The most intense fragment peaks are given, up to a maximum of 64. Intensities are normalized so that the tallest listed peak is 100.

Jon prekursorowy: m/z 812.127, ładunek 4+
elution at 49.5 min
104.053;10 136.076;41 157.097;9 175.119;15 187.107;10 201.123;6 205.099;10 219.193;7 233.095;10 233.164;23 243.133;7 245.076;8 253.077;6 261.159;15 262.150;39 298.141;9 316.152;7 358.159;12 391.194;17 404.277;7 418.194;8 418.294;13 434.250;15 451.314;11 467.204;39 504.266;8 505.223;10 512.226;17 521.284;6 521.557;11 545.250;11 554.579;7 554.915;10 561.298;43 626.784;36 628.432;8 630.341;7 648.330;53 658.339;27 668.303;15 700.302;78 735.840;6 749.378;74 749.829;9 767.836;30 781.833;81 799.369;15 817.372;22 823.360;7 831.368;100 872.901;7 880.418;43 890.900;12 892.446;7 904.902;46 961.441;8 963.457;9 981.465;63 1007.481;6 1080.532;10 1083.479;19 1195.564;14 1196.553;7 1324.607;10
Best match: [iTRAQ8plex]-ESHPHDMNM[Oxidation]YVFIEDVTMTSGIESR - very likely; alternatively [iTRAQ8plex]-ESHPHDM[Oxidation]NMYVFIEDVTMTSGIESR - long shot
Chemical formula: C131[13C]7H213N36[15N]O47S3
Bonds covered: 21 of 24
Taxon: Penaeus vannamei
Identified fragments for the first candidate: 175.119 (y(1) +R), 262.150 (y(2) +S), 391.194 (y(3) +E), 561.298 (y(5) +GI), 648.330 (y(6) +S), 749.378 (y(7) +T), 880.418 (y(8) +M), 981.465 (y(9) +T), 1080.532 (y(10) +V), 1195.564 (y(11) +D), 1324.607 (y(12) +E), 434.250 (b(1) +[iTRAQ8plex]-E), 521.284 (b(2) +S), 658.339 (b(3) +H), 892.446 (b(5) +PH), 1007.481 (b(6) +D), 626.784 (b(8)++ +MN), 418.194 (b(8)+++), 700.302 (b(9)++ +M[Oxidation]), 467.204 (b(9)+++), 781.833 (b(10)++ +Y), 521.557 (b(10)+++), 831.368 (b(11)++ +V), 554.579 (b(11)+++), 904.902 (b(12)++ +F), 961.441 (b(13)++ +I), 1083.479 (b(15)++ +ED), 316.152 (y(6)-NH3++), 963.457 (y(9)-H2O), 630.341 (a(3)), 201.123 (VT internal), 205.099 (TM-CO internal), 233.095 (TM internal), 233.164 (FI-CO internal), 243.133 (IE internal), 245.076 (ED internal), 261.159 (FI internal), 358.159 (IED internal), 104.053 (immonium M), 136.076 (immonium Y), 554.915 (b(11)+++ M+1)

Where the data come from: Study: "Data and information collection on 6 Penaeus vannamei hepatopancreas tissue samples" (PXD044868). The sample was sourced from Penaeus vannamei. Proteins were digested with trypsin. Note that the instrument was Q Exactive HF.